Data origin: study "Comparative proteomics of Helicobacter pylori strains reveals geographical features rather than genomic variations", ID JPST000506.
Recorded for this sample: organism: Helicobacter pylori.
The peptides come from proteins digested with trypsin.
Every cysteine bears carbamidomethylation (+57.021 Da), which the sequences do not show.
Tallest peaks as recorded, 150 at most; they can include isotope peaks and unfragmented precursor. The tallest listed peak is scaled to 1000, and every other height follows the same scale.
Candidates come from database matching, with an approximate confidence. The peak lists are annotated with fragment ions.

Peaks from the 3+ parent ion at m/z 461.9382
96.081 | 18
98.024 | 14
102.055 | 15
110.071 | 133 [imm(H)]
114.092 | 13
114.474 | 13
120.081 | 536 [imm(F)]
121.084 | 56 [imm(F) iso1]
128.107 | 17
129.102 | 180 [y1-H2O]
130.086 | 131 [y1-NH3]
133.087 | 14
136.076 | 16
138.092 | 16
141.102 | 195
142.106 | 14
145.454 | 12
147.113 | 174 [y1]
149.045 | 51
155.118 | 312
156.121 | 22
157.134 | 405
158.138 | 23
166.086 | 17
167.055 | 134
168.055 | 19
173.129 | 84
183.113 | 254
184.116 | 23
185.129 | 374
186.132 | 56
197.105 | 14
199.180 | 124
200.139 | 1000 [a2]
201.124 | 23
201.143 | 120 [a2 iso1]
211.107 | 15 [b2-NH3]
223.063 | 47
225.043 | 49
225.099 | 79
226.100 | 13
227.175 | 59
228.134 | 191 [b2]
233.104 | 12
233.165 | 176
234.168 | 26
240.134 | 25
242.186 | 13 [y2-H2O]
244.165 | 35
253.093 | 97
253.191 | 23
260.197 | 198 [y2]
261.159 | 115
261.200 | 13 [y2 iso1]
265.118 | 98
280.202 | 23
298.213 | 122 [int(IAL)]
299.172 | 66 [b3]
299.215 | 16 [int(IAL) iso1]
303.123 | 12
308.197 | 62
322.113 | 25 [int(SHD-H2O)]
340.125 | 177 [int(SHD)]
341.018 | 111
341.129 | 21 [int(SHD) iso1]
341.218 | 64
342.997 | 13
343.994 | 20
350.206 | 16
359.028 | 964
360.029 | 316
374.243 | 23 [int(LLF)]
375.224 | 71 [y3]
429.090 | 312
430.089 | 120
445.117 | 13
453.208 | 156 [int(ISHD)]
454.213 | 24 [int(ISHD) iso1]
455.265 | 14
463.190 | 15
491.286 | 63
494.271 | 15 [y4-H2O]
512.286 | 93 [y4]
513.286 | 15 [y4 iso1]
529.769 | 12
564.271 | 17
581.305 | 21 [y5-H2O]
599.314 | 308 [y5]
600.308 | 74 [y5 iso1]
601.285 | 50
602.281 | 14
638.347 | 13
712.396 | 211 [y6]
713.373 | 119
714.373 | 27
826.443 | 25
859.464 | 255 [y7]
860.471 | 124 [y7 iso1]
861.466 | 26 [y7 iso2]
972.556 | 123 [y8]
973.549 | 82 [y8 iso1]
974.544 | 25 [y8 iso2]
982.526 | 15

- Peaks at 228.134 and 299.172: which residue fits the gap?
  The residue mass of alanine (A) is 71.037, which matches the gap of 71.038.

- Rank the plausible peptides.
  1. NIALLFISHDLK: secure

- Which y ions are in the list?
  y1, y2, y3, y4, y5, y6, y7 and y8.

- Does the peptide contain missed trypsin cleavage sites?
  The peptide contains none.

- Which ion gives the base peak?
  What appears at m/z 200.139 is a2, namely the first 2 residues (NI), charge 1+, minus CO.

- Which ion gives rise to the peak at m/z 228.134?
  The peak at m/z 228.134 is assigned to b2, which represents the first 2 residues (NI), charge 1+.